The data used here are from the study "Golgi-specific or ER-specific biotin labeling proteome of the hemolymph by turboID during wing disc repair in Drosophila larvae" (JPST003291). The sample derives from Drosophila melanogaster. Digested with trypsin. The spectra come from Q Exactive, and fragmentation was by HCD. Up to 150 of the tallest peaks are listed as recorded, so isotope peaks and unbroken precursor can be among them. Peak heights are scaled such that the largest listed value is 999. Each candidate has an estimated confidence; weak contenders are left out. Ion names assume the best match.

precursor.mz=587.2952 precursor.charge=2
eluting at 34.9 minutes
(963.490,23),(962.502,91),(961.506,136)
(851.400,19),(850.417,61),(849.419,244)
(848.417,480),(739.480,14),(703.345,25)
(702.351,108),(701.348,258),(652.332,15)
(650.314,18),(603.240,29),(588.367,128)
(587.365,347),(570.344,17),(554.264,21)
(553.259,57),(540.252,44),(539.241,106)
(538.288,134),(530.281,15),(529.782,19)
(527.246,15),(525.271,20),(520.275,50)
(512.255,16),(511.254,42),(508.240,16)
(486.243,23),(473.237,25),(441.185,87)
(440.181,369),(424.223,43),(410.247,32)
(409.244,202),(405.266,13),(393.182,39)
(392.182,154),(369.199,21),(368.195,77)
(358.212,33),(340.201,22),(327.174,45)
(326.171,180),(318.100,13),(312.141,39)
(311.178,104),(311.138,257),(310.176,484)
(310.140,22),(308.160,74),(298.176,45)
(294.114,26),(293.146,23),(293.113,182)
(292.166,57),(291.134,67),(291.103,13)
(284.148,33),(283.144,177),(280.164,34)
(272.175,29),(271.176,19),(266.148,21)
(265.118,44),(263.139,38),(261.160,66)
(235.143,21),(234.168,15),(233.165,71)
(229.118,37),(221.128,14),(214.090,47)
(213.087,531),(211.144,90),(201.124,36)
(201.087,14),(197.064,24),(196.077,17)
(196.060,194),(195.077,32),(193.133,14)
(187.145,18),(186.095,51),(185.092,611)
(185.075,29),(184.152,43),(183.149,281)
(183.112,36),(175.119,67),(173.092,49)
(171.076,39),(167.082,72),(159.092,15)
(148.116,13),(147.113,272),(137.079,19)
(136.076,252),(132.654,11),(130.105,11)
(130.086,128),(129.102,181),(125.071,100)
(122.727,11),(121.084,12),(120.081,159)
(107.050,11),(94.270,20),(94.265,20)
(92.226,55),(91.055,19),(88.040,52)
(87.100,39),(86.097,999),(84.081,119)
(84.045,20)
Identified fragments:
147.11  y_1 +K
310.18  y_2 +Y
409.24  y_3 +V
538.29  y_4 +E
701.35  y_5 +Y
848.42  y_6 +F
961.51  y_7 +I
529.78  y_8++ +P
213.09  b_2 +DP
326.17  b_3 +I
473.24  b_4 +F
129.10  y_1-H2O
130.09  y_1-NH3
292.17  y_2-H2O
293.15  y_2-NH3
520.28  y_4-H2O
195.08  b_2-H2O
308.16  b_3-H2O
88.04  a_1
185.09  a_2
298.18  a_3
183.15  int. PI-CO
201.12  int. EV-CO
211.14  int. PI
229.12  int. EV
233.17  int. IF-CO
235.14  int. VY-CO
261.16  int. IF
263.14  int. VY
265.12  int. YE-CO
283.14  int. FY-CO
293.11  int. YE
311.14  int. FY
358.21  int. PIF
392.18  int. YEV
424.22  int. IFY
440.18  int. FYE
650.31  int. PIFYE
84.05  immonium E-H2O
84.08  immonium K-NH3
86.10  immonium L/I
120.08  immonium F
136.08  immonium Y
87.10  immonium L/I isotope
121.08  immonium F isotope
130.11  y_1-H2O isotope
137.08  immonium Y isotope
148.12  y_1 isotope
184.15  int. PI-CO isotope
186.10  a_2 isotope
214.09  b_2 isotope
234.17  int. IF-CO isotope
284.15  int. FY-CO isotope
294.11  int. YE isotope
311.18  y_2 isotope
312.14  int. FY isotope
327.17  b_3 isotope
393.18  int. YEV isotope
410.25  y_3 isotope
441.19  int. FYE isotope
530.28  y_8++ isotope
702.35  y_5 isotope
849.42  y_6 isotope
850.42  y_6 2nd isotope
962.50  y_7 isotope
Candidates:
#1 DPIFYEVYK [confident]
PTMs: none | Chemical formula: C58H80N10O16 | Theoretical neutral mass: 1172.5754 Da | Precursor error: +0.4 ppm | Matched intensity: 80% | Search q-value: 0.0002 | Source protein: Larval serum protein 2 (Lsp2, Q24388) | Location: 406-414 | Residues whose order the peaks leave open: none